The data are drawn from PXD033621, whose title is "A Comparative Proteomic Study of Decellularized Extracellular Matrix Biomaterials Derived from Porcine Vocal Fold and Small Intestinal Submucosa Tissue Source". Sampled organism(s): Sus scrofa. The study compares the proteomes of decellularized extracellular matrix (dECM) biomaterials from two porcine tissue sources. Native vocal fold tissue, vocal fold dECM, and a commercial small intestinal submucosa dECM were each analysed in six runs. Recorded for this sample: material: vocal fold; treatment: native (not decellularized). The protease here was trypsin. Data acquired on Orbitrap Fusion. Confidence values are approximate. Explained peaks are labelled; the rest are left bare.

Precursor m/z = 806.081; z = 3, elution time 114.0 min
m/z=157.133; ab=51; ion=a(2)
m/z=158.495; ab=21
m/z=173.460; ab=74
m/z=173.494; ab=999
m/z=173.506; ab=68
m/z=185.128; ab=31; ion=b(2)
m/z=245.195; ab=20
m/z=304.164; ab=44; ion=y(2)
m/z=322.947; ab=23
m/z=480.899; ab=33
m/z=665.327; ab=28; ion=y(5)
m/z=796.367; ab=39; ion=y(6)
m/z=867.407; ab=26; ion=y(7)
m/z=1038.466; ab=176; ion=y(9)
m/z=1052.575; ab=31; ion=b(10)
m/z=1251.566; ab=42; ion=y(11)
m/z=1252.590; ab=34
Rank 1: ALSQPSNLLQLNVGNAMFVDER (fairly confident, 90%)
Modified residues: none | Formula: C104H170N30O34S | Monoisotopic mass: 2415.2216 Da | Precursor neutral mass: 2415.221 Da | Residues the ladder does not order: A1-L2, S3-Q10, N12-V13, G14-N15, F18-D20, E21-R22